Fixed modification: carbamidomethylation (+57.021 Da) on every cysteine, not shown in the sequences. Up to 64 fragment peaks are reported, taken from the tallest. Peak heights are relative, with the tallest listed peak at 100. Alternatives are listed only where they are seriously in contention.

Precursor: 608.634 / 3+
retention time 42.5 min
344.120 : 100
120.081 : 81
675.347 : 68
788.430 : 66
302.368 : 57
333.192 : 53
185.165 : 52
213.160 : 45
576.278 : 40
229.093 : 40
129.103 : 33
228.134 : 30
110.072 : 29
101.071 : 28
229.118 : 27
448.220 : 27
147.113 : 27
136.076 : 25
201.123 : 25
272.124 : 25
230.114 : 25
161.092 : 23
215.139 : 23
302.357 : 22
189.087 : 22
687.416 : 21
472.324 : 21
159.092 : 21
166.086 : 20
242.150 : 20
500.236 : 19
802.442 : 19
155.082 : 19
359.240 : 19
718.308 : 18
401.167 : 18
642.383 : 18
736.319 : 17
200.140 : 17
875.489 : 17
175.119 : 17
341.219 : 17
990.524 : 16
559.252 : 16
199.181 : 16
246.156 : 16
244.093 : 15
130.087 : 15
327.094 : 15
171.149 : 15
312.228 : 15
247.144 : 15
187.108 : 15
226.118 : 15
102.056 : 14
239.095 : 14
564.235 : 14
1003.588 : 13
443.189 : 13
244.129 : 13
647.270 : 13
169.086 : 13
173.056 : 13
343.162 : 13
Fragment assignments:
ion	m/z
y1 +K	147.113
y2 +W	333.192
y3 +D	448.220
y4 +Q	576.278
y5 +V	675.347
y6 +L	788.430
b2 +TS	189.087
b5 +DM(ox)L	564.235
b7 +TA	736.319
y1-H2O	129.103
y1-NH3	130.087
y4-NH3	559.252
b5-CH4SO	500.236
b6-H2O	647.270
b7-H2O	718.308
a2	161.092
int TAA-H2O	226.118
int TAA	244.129
int QLV	341.219
int VQD	343.162
immonium Q	101.071
immonium W	159.092
What it could be:
1. TSDM(ox)LTAATQLVQDWK (prob. 0.99)
PTMs: oxidation on M4
Backbone bonds with an ion: 9 of 15
Measured neutral mass: 1822.880 Da
Residues the ladder does not order: T1-S2, D3-L5, T6-A7, A8-Q10

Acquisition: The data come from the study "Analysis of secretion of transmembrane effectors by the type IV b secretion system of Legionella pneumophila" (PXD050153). The origin of the sample is Legionella pneumophila. The digest was prepared with trypsin. MS2 spectra: HCD, acquired on Q Exactive.